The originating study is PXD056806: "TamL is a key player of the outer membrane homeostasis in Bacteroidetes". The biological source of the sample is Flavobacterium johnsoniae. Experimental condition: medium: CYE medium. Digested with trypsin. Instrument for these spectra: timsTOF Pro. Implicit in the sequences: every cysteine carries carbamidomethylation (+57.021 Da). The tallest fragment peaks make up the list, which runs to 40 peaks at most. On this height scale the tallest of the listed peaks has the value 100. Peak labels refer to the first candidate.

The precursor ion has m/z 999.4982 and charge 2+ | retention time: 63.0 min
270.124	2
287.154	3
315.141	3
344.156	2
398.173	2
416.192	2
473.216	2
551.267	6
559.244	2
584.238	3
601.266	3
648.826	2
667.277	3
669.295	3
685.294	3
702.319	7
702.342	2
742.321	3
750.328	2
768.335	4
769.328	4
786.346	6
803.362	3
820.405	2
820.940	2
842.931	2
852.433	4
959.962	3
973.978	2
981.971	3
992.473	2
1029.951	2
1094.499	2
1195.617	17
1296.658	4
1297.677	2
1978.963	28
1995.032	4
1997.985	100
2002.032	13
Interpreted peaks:
- 1997.985: precursor
- 1195.617: y11
- 702.319: b6
- 786.346: b7-NH3
- 551.267: y5
- 852.433: y8
- 1296.658: y12
- 315.141: b2
- 287.154: a2
- 584.238: b5-NH3
- 601.266: b5
- 685.294: b6-NH3
- 803.362: b7
- 416.192: b3
- 473.216: b4
- 648.826: y12²⁺
Proposed sequence: QWTGQTTPVFSTISSTEK, probability 90%
Molecular formula: C88H136N22O31
Theoretical neutral mass: 1996.9742 Da
Mass error: +3.8 ppm
Matched intensity: 64%
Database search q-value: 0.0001
Neutral mass: 1996.982 Da
Order taken from the database: Q1-W2, P8-F10, S11-I13, S14-K18